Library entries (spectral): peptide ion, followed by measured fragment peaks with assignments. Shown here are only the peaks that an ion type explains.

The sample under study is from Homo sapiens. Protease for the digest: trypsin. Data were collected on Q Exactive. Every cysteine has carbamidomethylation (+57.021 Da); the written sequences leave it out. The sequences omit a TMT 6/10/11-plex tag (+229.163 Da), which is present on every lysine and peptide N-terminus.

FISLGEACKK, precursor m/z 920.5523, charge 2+
230.170   100.0 cleaved tag
349.244   20.3 a1
376.276   10.5 y1
377.239   28.5 b1
462.328   3.5 a2
490.323   11.5 b2
549.360   2.3 a3
559.345   3.8 b3-H2O
577.356   10.0 b3
662.444   3.0 a4
690.438   2.5 b4
733.537   2.5 y2
747.461   2.5 b5
848.507   2.8 a6
876.506   4.6 b6
893.567   3.4 y3
947.536   2.0 b7
964.604   3.5 y4
1093.653   1.5 y5
1150.671   3.5 y6
1350.788   2.6 y8
1463.876   1.6 y9
Estimated probability: 0.99

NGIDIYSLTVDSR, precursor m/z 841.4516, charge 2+
112.087   4.6 imm. R-NH3
136.076   11.0 imm. Y
157.108   1.5 y1-H2O
158.092   10.7 y1-NH3
173.128   4.4 SL-CO internal
175.119   17.0 y1
201.123   4.0 SL internal
215.139   1.3 LT internal
230.170   22.1 cleaved tag
244.140   3.3 y2-H2O
245.124   8.6 y2-NH3
251.102   1.3 YS internal
262.151   100.0 y2
284.160   2.9 SLT-H2O internal
286.139   1.6 GID internal
302.171   1.5 SLT internal
316.153   1.7 TVD internal
316.218   6.0 a1
344.213   13.4 b1
360.152   4.1 y3-NH3
373.239   3.2 a2
377.179   2.5 y3
401.235   16.1 b2
476.246   1.3 y4
486.324   8.5 a3
514.319   7.6 b3
577.293   2.0 y5
612.319   4.2 b4-NH3
629.346   52.0 b4
690.379   1.7 y6
714.436   2.2 a5
742.430   17.7 b5
777.410   3.5 y7
877.498   2.3 a6
905.493   9.3 b6
940.473   4.3 y8
964.534   1.8 a7
974.515   7.6 b7-H2O
992.524   8.3 b7
1053.558   14.7 y9
1087.602   2.0 b8-H2O
1105.606   2.0 b8
1168.587   4.8 y10
1188.649   2.7 b9-H2O
1206.657   1.5 b9
1338.692   3.4 y12
1420.753   4.0 b11
Estimated probability: 0.99

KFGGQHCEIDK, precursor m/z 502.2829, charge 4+
102.055   3.0 imm. E
110.071   92.0 imm. H
133.043   22.1 imm. C(cam)
230.170   61.3 cleaved tag
262.086   7.9 CE-CO internal
290.080   9.7 CE internal
376.276   59.7 y1
491.302   48.0 y2
587.427   4.8 b1
604.386   25.8 y3
706.501   3.0 a2
715.417   6.1 y4-H2O
733.428   16.4 y4
774.494   6.0 b3-NH3
791.515   6.3 b3
820.543   7.4 a4
848.540   23.1 b4
893.458   8.5 y5
948.602   83.1 a5
976.598   100.0 b5
1085.661   42.4 a6
1096.633   5.9 b6-NH3
1113.657   26.0 b6
1245.692   9.7 a7
1273.694   3.2 b7
1402.727   3.4 b8
Estimated probability: 0.99

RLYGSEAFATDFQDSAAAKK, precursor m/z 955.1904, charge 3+
120.081   38.1 imm. F
230.170   100.0 cleaved tag
288.118   4.2 SEA internal
376.276   23.8 y1
386.271   11.9 b1
438.308   4.8 y4++
482.328   5.6 b2-NH3
645.390   4.9 b3-NH3
654.848   4.5 b10-NH3++
702.411   4.7 b4-NH3
733.533   6.4 y2
804.567   8.5 y3
875.609   7.3 y4
907.521   5.9 a6
918.485   10.4 b6-NH3
935.514   23.3 b6
946.643   4.4 y5
989.521   12.2 b7-NH3
1006.552   15.7 b7
1033.676   21.4 y6
1125.631   5.0 a8
1148.699   5.5 y7
1153.621   11.3 b8
1224.656   6.4 b9
1440.726   18.6 b11
Estimated probability: 0.99

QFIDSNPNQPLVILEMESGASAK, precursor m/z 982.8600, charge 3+
211.144   49.2 PL internal
212.102   18.2 NP internal
230.170   60.4 cleaved tag
243.134   11.3 LE internal
310.213   24.1 PLV internal
340.161   32.8 PNQ internal
376.276   58.5 y1
447.313   32.5 y2
505.298   19.5 b2
534.346   49.4 y3
605.382   19.0 y4
618.382   25.6 b3
662.404   29.6 y5
733.407   40.6 b4
749.435   33.4 y6
820.445   16.5 b5
906.495   11.6 a6
934.485   100.0 b6
1145.573   12.7 b8
1273.634   50.3 b9
Estimated probability: 0.99